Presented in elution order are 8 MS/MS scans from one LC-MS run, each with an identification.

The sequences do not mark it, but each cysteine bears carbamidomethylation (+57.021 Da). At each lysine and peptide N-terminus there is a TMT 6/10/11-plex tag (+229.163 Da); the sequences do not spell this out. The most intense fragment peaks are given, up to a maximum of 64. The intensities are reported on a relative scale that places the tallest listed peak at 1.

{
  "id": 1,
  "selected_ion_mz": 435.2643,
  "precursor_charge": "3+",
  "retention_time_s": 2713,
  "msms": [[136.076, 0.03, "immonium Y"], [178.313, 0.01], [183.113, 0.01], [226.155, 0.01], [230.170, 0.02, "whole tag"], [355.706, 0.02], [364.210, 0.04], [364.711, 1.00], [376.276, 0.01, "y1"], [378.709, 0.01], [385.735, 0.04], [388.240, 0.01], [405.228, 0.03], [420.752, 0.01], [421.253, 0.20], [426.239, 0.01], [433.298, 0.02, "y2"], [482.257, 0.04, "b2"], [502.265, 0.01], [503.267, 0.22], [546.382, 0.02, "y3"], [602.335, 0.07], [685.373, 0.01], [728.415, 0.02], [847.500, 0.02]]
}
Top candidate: DHYLLGK [90%]

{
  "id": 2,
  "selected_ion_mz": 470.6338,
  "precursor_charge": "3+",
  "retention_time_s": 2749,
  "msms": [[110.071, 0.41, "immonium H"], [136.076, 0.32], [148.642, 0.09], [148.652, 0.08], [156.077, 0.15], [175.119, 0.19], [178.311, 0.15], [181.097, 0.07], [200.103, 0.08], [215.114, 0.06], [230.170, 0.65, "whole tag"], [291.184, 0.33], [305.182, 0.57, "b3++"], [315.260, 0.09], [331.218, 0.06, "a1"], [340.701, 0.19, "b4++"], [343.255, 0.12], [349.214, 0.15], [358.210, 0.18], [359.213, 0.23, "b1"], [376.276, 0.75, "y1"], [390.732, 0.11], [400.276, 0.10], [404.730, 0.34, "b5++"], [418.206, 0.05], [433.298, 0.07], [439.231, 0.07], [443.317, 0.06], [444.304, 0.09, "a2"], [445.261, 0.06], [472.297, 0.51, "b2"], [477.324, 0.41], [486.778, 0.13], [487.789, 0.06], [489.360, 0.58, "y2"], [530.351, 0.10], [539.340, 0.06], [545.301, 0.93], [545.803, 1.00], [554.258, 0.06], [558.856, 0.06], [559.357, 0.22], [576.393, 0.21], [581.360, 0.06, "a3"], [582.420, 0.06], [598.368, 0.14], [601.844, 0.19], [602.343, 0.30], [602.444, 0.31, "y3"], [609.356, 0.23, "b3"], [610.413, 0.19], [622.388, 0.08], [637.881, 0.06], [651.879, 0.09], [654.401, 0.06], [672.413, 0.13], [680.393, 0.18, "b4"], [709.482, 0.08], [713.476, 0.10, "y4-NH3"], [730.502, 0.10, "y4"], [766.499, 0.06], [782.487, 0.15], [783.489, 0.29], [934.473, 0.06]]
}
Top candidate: EIHAQILK [85%] / ELHAQIIK [15%]
Leucine and isoleucine cannot be told apart here.
Probably co-isolated: IGPLVGR/2 at m/z 470.81, with y1 175.119, b2 400.276, y6 598.368, b4 610.413, b5 709.482, b6 766.499

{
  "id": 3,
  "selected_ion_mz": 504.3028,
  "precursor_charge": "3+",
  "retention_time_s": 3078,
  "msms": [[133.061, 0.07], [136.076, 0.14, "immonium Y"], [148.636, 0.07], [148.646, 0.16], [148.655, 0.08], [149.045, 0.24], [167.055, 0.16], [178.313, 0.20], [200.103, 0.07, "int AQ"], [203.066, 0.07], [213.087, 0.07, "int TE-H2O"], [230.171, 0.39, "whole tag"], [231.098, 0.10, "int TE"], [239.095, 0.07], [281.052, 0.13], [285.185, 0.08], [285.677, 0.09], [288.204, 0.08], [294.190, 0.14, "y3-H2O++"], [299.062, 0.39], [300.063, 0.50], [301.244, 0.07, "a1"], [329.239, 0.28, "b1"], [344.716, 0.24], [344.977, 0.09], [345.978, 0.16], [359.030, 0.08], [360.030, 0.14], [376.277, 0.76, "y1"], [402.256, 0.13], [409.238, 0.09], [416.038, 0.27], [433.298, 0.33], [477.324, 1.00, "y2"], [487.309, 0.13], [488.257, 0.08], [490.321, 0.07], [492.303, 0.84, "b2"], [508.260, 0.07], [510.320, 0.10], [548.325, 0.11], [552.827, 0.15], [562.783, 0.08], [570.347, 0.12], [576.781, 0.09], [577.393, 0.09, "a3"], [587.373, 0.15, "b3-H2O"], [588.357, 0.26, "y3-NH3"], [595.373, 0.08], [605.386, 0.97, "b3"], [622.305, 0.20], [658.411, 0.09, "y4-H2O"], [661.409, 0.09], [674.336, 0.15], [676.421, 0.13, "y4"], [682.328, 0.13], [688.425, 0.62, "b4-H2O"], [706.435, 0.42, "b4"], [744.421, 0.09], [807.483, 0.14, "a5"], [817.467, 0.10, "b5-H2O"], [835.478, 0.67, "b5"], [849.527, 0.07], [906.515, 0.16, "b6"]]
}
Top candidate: VYITEAQTK [99%]

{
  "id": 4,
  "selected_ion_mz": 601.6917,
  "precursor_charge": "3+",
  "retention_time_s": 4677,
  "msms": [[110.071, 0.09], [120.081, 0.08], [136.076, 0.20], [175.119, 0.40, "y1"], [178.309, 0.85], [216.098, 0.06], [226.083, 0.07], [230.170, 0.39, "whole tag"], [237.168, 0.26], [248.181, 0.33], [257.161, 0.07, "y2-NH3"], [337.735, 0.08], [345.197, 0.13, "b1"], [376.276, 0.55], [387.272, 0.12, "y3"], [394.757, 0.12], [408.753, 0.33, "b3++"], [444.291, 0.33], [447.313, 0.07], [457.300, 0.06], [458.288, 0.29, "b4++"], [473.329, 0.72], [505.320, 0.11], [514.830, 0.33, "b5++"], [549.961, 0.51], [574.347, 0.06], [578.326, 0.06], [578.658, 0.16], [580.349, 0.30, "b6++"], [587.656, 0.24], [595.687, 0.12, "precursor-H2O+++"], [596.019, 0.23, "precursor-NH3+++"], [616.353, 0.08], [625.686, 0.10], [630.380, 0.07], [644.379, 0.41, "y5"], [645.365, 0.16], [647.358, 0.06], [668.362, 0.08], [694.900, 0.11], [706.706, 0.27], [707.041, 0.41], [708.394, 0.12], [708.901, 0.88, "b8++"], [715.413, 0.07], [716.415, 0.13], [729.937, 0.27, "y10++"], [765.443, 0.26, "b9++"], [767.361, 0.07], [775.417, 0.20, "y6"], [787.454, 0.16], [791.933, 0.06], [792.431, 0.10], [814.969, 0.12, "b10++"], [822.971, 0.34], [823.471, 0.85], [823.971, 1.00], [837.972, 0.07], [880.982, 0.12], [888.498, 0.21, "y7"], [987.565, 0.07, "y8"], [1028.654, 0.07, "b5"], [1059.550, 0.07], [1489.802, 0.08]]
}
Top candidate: DKNVLMQELVR [99%]

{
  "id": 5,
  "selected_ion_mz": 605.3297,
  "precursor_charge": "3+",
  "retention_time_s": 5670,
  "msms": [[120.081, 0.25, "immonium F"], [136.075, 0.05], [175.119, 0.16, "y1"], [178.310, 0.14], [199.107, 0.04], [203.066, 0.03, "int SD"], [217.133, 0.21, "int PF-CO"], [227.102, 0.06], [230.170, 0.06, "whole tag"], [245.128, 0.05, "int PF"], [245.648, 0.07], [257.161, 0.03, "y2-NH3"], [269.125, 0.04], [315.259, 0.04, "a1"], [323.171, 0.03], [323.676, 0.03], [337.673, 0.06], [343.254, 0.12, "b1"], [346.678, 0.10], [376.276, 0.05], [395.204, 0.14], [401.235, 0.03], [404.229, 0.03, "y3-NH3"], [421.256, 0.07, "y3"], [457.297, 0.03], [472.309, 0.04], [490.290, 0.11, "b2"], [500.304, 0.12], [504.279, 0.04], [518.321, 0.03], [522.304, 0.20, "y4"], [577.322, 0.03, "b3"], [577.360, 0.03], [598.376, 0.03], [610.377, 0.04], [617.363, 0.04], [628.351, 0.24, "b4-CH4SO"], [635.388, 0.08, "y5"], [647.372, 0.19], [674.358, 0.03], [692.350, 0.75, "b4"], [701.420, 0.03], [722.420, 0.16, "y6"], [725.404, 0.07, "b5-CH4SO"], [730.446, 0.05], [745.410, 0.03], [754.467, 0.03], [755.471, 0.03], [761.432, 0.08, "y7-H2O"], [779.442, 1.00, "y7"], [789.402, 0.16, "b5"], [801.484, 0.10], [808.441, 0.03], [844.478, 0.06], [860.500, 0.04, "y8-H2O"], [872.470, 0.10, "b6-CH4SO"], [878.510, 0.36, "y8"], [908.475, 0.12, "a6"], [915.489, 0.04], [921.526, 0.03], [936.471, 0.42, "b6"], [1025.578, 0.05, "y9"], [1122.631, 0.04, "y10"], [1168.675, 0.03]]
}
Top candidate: IM[Oxidation]SDPFVGSLTFVR [99%]

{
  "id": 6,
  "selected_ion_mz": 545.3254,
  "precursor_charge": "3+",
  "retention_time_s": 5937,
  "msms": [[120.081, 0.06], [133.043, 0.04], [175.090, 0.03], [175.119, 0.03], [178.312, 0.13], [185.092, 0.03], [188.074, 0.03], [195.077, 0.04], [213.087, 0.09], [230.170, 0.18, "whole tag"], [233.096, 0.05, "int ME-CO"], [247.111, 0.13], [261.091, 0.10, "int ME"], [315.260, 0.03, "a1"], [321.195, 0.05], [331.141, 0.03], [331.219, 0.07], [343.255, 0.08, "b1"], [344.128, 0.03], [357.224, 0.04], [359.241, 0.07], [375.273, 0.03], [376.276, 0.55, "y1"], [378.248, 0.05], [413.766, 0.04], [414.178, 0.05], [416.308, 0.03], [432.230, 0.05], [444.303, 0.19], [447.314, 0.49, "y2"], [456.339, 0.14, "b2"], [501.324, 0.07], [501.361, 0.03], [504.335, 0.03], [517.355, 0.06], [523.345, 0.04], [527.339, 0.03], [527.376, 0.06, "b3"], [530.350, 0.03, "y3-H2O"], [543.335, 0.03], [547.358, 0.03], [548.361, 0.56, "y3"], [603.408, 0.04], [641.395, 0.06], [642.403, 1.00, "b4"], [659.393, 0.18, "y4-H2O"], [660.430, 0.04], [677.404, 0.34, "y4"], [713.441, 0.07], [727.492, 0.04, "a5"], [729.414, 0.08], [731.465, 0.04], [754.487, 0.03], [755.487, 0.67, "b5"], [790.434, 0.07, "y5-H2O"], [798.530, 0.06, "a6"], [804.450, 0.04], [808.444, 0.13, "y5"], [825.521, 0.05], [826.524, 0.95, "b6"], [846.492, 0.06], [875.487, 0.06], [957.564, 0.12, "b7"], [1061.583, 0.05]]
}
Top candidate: LLADLAMETAK [99%]

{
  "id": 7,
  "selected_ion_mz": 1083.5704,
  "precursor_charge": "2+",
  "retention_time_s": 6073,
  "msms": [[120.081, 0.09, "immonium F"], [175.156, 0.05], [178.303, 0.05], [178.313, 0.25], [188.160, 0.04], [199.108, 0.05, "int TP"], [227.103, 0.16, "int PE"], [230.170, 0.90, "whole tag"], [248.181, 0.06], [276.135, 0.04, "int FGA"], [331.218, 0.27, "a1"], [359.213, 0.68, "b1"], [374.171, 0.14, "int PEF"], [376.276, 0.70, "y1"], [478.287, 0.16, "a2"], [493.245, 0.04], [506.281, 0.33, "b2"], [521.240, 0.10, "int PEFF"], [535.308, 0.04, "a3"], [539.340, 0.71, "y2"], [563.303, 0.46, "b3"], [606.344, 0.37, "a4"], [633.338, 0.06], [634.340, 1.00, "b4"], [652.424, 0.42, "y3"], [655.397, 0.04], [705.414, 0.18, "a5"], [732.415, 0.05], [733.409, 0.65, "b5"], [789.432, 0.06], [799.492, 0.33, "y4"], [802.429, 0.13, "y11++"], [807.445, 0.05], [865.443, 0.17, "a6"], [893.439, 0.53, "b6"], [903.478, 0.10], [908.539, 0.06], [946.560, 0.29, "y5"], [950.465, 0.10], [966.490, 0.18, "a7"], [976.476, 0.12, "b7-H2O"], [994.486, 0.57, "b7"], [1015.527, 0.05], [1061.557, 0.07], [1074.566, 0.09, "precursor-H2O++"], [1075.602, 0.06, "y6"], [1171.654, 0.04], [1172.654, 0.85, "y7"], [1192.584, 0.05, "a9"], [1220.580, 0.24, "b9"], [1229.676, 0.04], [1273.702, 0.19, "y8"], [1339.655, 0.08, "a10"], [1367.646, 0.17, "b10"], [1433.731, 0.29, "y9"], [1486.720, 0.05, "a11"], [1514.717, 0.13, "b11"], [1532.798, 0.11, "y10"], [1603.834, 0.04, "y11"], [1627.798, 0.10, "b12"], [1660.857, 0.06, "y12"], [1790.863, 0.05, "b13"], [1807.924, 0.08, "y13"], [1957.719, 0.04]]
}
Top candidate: EFGAVCTPEFFLYK [99%]

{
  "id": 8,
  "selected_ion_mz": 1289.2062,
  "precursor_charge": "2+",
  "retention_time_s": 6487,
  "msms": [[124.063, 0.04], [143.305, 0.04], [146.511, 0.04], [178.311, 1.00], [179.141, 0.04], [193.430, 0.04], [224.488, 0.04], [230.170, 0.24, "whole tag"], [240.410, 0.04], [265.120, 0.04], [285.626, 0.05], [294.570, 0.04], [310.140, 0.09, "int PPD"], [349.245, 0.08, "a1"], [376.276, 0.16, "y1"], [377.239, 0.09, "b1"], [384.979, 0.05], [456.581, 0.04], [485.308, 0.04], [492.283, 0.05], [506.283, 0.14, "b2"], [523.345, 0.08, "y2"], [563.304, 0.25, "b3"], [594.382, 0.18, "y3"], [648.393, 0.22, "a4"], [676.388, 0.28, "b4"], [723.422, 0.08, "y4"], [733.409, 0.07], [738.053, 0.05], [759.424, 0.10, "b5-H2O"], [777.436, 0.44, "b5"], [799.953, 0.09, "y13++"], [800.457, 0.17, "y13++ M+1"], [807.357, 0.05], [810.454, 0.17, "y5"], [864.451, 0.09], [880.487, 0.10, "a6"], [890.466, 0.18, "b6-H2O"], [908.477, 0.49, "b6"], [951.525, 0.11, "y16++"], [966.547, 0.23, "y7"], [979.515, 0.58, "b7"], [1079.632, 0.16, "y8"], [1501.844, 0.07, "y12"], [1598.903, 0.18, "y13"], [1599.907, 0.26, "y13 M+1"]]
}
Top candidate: FEGITMAPPDPILGVSEAFK [99%]

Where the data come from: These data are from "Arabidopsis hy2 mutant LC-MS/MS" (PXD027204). Organism of origin: Arabidopsis thaliana. Recorded for this sample: strain: Col-4; material: seedlings; genotype: wild type; medium: half-strength Murashige and Skoog, 1% sucrose, agar; fraction: 5. Proteolysis was carried out with trypsin. MS2 spectra: HCD, acquired on Orbitrap Fusion Lumos.